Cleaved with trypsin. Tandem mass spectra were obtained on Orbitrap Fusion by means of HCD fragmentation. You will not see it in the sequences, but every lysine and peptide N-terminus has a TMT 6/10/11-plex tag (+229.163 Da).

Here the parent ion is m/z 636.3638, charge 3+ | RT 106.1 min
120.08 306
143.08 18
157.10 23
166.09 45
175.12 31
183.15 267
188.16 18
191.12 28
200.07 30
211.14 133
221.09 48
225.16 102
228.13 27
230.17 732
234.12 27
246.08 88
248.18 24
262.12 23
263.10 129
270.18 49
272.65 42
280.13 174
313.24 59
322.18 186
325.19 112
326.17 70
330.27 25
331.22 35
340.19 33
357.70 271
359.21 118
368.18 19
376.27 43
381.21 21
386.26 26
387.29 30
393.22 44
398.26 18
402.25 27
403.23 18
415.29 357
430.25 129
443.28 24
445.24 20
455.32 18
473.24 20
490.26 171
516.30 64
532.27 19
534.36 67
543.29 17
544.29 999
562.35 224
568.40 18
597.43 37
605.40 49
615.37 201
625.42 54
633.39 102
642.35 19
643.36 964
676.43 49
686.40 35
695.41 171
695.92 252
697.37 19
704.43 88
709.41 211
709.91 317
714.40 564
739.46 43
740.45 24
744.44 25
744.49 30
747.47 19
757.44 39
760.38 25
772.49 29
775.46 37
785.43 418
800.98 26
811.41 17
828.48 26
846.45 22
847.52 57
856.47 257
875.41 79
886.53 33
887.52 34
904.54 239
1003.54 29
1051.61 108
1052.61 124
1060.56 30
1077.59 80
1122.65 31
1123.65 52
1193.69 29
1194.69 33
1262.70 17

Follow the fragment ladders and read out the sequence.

Converting the precursor at m/z 636.3638 (3+) to neutral mass gives 1906.070 Da.

y ions: C-terminus first, starting mass water plus a proton (19.018):
y1 166.09: +147.07 = F
y2 280.13: +114.04 = N
y4 490.26: +210.13 = possibly L/I + P (order not shown)
y5 847.52: +357.26 = K(+229.16)
y6 904.54: +57.02 = G
y7 1051.61: +147.07 = F
y8 1122.65: +71.04 = A
y9 1193.69: +71.04 = A
Last y -> MH+ (whole peptide): 713.39 = an unresolved gap

b series, read from the N-terminus, beginning at a proton (1.007):
b1 359.21: +358.20 = E with the terminal +229.16
b2 430.25: +71.04 = A
b3 544.29: +114.04 = N
b4 643.36: +99.07 = V
b5 714.40: +71.04 = A
b6 785.43: +71.03 = A
b7 856.47: +71.04 = A
b8 1003.54: +147.07 = F
b9 1060.56: +57.02 = G

These steps get as far as EANVAAAFGK<gap 210.13>NF, leaving the gaps open.

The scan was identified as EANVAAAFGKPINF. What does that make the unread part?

210.13 Da is PI, whose residues add up to 210.137.
Total: 1906.072 Da calculated, 1906.070 Da from the precursor.

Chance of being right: 99%
Assignments: Imm-F 120.08, internal AA 143.08, y1 166.09, internal PI-CO 183.15, internal PI 211.14, internal IN 228.13, tag ion 230.17, y2-H2O 262.12, y2-NH3 263.10, y2 280.13, internal PIN 325.19, a1 331.22, b1 359.21, internal GK-CO 387.29, a2 402.25, internal GK 415.29, b2 430.25, internal KP 455.32, y4-NH3 473.24, y4 490.26, a3 516.30, b3 544.29, internal FGK 562.35, internal KPI 568.40, a4 615.37, internal GKPI 625.42, internal AFGK 633.39, b4 643.36, a5 686.40, b5-NH3 697.37, b10(2+) 709.41, b10(2+) iso1 709.91, b5 714.40, a6 757.44, b6 785.43, a7 828.48, y5 847.52, b7 856.47, y6-NH3 887.52, y6 904.54, b8 1003.54, y7 1051.61, y7 iso1 1052.61, b9 1060.56, y8 1122.65, y9 1193.69, y9 iso1 1194.69